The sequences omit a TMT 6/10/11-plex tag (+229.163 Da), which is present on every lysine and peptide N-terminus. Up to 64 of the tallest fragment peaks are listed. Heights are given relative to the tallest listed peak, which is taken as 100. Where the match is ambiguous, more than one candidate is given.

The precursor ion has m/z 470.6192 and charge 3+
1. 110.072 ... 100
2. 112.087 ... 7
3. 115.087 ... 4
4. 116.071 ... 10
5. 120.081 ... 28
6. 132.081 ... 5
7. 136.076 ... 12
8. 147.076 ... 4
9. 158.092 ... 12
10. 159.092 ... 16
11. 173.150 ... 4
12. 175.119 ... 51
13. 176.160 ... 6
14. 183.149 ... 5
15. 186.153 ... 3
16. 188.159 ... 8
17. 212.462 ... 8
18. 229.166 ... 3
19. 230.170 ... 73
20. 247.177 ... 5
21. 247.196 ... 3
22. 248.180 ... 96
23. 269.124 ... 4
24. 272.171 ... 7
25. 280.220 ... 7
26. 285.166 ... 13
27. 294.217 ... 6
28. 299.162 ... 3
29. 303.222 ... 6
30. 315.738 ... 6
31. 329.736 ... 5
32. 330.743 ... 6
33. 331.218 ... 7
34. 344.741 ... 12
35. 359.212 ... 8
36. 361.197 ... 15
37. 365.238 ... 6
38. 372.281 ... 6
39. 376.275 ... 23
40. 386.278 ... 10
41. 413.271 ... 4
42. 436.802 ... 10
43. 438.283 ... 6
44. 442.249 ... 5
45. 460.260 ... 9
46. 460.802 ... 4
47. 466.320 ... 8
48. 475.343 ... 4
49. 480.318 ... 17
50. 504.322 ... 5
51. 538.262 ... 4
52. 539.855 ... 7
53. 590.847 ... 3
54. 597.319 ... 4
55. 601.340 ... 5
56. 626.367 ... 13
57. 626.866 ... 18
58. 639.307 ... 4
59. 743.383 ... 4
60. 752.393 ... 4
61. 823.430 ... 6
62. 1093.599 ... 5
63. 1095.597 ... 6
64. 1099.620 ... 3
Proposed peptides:
#1 KALTSFER - near certain
PTMs: only the fixed ones | Calculated monoisotopic mass: 1408.8444 Da | Error: -6.1 ppm | Backbone bonds with an ion: 6 of 7 | Residues the ladder does not order: F6-E7
Assignments:
230.17,cleaved tag
175.12,y1
120.08,immonium F
480.32,b5++
158.09,y1-NH3
436.80,b4++
386.28,b3++
112.09,immonium R-NH3
823.43,y7
294.22,b1++
329.74,b2++
639.31,y5
752.39,y6
538.26,y4

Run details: Sampled organism(s): Equus caballus. Protease: trypsin. Instrument = Q Exactive HF.